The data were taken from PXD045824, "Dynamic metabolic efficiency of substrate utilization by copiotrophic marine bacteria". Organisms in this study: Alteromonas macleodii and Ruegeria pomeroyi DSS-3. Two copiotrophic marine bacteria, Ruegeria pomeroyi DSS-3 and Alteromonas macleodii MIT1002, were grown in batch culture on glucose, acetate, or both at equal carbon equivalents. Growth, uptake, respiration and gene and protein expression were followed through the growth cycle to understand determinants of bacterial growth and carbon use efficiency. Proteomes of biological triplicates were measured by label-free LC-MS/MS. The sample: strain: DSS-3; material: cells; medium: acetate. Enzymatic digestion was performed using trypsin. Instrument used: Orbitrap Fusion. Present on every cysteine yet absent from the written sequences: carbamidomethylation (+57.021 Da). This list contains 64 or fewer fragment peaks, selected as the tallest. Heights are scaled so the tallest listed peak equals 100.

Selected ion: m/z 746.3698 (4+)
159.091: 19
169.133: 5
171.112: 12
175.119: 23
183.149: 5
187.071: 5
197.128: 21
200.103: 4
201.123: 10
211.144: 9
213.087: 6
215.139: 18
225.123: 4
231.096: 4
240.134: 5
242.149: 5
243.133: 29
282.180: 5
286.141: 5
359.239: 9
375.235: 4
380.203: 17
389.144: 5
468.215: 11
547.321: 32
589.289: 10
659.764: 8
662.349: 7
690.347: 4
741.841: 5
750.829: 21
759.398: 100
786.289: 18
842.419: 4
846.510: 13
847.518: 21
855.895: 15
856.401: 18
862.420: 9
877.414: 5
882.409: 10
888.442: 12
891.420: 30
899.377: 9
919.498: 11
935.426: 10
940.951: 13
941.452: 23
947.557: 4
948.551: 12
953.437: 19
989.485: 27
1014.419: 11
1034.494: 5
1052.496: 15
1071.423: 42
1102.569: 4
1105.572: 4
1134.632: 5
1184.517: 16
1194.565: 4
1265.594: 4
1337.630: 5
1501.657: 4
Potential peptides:
* EMQKPMDIFDHGAPLAVLTEPDTALSR [probable]
PTMs: none | Elemental formula: C130H208N34O42S2 | Error: -4.2 ppm | Explained intensity: 44% | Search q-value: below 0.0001 | Protein: Helicase ATP-binding domain-containing protein (SPO1233, Q5LU25) | Position in protein: 465-491 | Species: Ruegeria pomeroyi
Ion assignments: 759.398 y7+, 547.321 y5+, 891.420 b16++, 989.485 y9+, 941.452 b17++ isotope, 175.119 y1+, 750.829 b13++, 856.401 b15++ isotope, 380.203 y7++, 855.895 b15++, 940.951 b17++, 888.442 y8+, 882.409 b16-H2O++, 662.349 y6+, 282.180 internal APL, 389.144 b3+, 1102.569 y10+, 375.235 y3+